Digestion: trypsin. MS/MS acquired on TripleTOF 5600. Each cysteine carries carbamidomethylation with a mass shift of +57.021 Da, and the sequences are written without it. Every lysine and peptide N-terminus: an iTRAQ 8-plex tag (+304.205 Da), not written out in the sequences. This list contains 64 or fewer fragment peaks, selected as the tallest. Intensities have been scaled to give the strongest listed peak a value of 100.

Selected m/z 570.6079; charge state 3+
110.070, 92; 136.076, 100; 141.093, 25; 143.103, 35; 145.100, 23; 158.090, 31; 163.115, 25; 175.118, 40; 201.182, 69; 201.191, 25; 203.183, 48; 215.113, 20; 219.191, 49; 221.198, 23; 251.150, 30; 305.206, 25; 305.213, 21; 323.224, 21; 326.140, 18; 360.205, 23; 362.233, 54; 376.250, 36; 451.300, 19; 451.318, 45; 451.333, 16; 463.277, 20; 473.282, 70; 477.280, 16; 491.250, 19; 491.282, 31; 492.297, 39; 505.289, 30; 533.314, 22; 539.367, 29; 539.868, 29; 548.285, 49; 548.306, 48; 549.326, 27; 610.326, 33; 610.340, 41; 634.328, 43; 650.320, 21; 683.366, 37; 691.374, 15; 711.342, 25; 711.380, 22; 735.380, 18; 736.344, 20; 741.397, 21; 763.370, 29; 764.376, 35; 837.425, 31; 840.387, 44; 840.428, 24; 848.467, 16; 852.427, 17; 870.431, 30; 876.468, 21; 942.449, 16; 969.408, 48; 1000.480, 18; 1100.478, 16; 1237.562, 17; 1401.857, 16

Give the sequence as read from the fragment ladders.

For the precursor at m/z 570.6079 in charge state 3+, the neutral mass is 1708.802 Da.

The y ions, taken from the C-terminus, build up from water plus a proton (19.018):
y1 175.118: +156.100 = R
y3 360.205: +185.087 = a gap consistent with A + N, or G + Q
y4 473.282: +113.077 = L/I
y5 610.340: +137.058 = H
y6 741.397: +131.057 = M
y7 870.431: +129.034 = E
From the final y ion to the full peptide (MH+): 839.38 = a stretch of undetermined residues

Here is the b series, read from the N-terminus and starting from a proton (1.007):
b1 362.233: +361.226 = G with the terminal +304.21
b2 491.282: +129.049 = E
b3 548.306: +57.024 = G
b4 711.380: +163.074 = Y
b? 1237.562: +526.182 = a stretch of undetermined residues

Across the two ladders, b 711.380 to the complement of y 870.431: 129.01 = E

What the steps support is GEGYEEMHL{185.087}R; they leave the rest open. I and L are not distinguished.

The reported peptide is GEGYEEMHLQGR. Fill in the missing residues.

- QG: calculated 185.080, observed 185.087
Calculated mass 1708.815 Da; observed 1708.802 Da.

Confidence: 99%
Explained peaks: immonium H at 110.07, immonium Y at 136.08, y1-NH3+ at 158.09, y1+ at 175.12, y2-NH3+ at 215.11, intact tag at 305.21, y3+ at 360.21, b1+ at 362.23, a2+ at 463.28, y4+ at 473.28, b2+ at 491.28, b3+ at 548.31, y5+ at 610.34, b4+ at 711.38, y6+ at 741.40, y7-H2O+ at 852.43, y7+ at 870.43, b7+ at 1100.48, b8+ at 1237.56